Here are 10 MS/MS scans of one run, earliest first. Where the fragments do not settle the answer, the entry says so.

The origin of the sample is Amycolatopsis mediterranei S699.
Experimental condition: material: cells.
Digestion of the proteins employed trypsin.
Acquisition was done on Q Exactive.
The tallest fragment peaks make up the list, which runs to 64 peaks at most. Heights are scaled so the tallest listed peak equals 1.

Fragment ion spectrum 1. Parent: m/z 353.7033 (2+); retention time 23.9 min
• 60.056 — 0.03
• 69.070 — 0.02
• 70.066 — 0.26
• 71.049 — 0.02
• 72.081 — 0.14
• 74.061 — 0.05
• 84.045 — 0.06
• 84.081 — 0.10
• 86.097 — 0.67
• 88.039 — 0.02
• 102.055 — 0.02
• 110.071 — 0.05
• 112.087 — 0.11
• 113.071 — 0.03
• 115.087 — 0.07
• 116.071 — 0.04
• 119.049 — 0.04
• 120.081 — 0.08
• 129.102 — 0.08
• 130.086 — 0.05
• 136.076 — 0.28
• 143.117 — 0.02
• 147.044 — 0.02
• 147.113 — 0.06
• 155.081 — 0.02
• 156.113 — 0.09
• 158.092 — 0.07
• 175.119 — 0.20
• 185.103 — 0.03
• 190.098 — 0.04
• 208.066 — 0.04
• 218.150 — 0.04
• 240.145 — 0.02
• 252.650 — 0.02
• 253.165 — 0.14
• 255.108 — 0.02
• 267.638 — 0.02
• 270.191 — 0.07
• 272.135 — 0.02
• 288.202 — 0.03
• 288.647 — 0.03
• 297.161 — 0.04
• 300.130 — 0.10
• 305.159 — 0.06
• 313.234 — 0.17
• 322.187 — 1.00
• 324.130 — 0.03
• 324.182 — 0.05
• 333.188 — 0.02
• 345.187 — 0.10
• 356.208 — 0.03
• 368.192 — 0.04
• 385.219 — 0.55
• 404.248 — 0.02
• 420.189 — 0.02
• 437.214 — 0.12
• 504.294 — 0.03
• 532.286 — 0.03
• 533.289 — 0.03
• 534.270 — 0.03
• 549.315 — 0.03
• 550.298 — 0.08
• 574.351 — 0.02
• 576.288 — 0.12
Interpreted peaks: none made
Peptide candidates: not identified

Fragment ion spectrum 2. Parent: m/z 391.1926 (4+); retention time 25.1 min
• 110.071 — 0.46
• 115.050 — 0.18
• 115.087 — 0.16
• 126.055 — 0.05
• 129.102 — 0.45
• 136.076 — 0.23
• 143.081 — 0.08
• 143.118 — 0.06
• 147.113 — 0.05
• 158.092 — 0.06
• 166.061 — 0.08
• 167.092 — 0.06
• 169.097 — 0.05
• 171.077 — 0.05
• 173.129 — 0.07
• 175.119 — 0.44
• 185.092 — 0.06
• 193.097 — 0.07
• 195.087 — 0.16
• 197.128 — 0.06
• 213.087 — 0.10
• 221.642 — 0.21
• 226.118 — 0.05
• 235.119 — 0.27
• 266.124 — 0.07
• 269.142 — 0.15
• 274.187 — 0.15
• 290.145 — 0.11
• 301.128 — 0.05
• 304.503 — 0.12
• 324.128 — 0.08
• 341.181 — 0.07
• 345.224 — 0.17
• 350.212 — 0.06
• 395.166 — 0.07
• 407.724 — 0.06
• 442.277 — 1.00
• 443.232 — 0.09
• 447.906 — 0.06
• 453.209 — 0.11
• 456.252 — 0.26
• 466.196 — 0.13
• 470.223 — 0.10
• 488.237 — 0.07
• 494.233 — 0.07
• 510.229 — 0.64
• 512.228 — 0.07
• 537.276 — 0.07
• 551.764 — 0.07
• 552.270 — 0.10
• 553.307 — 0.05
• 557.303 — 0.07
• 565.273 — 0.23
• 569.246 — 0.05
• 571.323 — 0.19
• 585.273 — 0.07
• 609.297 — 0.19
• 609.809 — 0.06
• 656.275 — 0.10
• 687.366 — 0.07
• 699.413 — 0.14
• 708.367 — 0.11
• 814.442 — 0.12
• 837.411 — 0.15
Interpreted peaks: none made
Peptide candidates: not identified
A peptide near this m/z would explain some peaks: AAGHEVVGYDR, charge 3, m/z 391.86; its peaks: b2 143.081, y1 175.119, y2 290.145, y3 453.209, y4 510.229, b6 565.273, y5 609.297, y6 708.367, y7 837.411

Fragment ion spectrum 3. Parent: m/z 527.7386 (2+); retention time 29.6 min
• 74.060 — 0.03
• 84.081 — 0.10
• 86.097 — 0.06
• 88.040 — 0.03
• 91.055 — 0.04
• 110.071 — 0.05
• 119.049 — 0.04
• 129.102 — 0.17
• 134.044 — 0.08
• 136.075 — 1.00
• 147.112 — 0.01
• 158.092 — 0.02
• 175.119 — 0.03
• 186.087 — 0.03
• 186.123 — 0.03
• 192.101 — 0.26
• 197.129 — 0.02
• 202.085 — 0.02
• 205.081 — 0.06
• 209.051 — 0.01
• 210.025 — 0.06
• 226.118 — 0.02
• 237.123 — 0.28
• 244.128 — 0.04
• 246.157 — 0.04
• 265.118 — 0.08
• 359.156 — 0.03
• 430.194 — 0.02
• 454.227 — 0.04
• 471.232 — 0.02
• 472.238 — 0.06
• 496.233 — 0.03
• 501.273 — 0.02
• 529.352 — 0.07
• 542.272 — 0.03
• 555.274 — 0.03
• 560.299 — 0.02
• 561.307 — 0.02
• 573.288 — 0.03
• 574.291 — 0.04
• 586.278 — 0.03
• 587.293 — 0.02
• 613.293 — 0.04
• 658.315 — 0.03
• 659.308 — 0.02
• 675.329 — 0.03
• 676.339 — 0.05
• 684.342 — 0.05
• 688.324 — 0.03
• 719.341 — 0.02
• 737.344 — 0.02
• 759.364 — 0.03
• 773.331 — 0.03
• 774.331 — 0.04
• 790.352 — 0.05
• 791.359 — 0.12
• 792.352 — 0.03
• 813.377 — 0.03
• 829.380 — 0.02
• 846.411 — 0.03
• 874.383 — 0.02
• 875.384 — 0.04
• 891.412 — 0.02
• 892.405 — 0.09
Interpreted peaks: none made
Peptide candidates: no peptide assigned

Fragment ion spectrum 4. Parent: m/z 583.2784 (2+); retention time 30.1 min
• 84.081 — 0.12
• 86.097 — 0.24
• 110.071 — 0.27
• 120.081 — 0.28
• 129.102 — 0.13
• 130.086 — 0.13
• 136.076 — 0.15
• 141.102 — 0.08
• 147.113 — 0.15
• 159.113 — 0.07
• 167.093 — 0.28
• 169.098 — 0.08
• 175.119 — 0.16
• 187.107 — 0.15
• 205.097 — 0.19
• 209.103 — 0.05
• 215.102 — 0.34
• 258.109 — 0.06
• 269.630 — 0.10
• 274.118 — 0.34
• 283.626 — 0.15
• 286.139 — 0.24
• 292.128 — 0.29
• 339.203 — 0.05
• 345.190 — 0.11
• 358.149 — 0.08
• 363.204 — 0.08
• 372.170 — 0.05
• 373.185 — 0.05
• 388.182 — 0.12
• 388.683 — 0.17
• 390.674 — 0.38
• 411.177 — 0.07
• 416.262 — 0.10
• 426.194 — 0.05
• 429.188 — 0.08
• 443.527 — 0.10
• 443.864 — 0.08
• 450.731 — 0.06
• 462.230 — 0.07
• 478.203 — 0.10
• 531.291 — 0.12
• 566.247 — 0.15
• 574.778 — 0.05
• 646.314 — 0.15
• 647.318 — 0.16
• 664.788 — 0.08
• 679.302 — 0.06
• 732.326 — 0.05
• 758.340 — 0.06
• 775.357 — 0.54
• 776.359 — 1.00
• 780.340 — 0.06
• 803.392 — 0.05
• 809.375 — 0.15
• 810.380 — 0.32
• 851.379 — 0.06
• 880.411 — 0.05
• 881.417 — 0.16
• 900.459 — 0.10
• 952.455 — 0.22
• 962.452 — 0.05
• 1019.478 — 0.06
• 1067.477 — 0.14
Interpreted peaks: y1 175.119, y4 416.262, y5 531.291, y6 646.314, y7 809.375, y8 880.411, b2 215.102, b3 286.139, a2 187.107, Y immonium 136.076
Peptide candidates:
- VDAAYDDAVAR (0.98)
Monoisotopic mass: 1164.5411 Da

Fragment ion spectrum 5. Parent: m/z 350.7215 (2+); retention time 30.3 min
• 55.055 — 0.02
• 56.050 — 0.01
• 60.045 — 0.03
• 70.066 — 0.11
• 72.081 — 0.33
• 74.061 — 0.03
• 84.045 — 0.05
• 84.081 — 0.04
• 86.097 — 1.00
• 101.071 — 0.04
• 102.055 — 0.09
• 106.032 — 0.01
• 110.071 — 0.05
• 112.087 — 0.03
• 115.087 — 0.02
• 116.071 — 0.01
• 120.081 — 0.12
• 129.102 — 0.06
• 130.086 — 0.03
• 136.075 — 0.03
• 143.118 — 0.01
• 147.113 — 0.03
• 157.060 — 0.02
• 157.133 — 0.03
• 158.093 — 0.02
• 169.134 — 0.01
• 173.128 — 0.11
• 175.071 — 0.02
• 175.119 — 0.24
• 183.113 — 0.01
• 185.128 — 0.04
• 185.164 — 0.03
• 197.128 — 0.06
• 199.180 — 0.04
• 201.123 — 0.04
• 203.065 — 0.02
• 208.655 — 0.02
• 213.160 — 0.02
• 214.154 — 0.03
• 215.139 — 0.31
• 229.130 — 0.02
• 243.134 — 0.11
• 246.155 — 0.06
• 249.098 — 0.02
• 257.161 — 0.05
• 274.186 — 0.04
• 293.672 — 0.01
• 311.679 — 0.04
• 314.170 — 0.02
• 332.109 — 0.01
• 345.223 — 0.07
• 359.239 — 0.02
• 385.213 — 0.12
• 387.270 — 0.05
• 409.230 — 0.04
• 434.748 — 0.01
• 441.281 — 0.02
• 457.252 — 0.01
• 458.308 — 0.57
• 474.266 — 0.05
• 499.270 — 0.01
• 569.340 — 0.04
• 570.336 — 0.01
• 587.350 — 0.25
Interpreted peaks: none made
Peptide candidates: no peptide assigned

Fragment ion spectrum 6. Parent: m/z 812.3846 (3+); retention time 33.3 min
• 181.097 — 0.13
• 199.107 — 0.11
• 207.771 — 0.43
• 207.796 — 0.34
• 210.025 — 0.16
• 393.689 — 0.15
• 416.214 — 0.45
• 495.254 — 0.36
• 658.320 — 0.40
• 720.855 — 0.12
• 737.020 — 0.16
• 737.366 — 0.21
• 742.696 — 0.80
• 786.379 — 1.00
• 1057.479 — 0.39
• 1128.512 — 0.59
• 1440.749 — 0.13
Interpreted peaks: none made
Peptide candidates: unidentified

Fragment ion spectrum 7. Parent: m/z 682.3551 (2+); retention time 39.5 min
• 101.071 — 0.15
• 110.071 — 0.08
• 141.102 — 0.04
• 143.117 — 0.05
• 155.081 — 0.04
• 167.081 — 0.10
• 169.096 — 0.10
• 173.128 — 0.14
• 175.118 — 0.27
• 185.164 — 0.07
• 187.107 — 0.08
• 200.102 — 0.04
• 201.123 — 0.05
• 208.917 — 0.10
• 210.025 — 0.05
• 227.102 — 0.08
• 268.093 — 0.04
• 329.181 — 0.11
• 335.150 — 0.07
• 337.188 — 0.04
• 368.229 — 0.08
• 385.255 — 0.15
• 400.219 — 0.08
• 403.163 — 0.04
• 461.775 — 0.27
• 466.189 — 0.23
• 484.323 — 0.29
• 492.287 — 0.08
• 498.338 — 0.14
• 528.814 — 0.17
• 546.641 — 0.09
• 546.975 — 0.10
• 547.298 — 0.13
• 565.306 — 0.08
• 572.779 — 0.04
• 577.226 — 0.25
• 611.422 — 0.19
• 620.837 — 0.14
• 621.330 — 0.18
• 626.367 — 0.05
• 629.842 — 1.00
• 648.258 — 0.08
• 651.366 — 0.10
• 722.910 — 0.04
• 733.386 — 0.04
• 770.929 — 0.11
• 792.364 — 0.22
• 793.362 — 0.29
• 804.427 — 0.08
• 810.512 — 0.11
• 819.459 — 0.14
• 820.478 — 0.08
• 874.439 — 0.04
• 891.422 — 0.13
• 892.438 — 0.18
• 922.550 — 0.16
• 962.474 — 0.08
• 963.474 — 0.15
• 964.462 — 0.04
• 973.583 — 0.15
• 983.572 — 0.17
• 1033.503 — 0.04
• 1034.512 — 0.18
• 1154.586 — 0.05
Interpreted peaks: none made
Peptide candidates: no peptide assigned

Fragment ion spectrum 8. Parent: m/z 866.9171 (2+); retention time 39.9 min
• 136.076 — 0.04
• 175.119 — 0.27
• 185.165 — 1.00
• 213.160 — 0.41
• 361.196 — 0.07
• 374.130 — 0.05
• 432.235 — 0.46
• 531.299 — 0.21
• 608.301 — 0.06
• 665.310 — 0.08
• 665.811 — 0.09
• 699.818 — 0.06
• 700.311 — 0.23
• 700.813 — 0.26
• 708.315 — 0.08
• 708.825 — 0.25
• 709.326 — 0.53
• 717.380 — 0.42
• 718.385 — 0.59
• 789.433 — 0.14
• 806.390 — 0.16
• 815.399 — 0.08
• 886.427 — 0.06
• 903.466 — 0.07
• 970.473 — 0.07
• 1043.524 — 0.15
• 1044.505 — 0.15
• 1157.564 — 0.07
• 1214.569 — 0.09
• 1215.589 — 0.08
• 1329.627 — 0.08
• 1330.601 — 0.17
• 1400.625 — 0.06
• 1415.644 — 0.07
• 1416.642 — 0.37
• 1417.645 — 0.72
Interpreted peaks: none made
Peptide candidates: no peptide assigned

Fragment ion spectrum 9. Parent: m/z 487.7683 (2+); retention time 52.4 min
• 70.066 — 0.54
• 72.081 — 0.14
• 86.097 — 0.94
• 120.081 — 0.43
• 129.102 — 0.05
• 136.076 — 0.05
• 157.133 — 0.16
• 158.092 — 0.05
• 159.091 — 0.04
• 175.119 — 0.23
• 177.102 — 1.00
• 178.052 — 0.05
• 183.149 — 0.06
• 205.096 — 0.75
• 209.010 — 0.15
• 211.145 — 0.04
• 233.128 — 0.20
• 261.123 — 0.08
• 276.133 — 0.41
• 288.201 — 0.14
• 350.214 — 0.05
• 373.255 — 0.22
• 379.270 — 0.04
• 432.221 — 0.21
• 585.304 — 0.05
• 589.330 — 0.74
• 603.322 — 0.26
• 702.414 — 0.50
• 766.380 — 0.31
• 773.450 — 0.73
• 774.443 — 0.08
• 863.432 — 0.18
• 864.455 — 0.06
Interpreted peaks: none made
Peptide candidates: no reliable match

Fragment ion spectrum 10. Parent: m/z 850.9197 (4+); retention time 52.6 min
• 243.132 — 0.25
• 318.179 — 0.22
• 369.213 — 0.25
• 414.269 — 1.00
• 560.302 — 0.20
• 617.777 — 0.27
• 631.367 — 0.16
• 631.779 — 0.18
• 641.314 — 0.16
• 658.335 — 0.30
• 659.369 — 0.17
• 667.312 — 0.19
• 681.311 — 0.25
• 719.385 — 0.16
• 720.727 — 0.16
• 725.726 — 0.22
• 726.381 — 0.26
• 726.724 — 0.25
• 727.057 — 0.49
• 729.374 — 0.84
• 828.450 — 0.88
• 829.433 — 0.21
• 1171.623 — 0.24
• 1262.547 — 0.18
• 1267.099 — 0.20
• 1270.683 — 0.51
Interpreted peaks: none made
Peptide candidates: no reliable match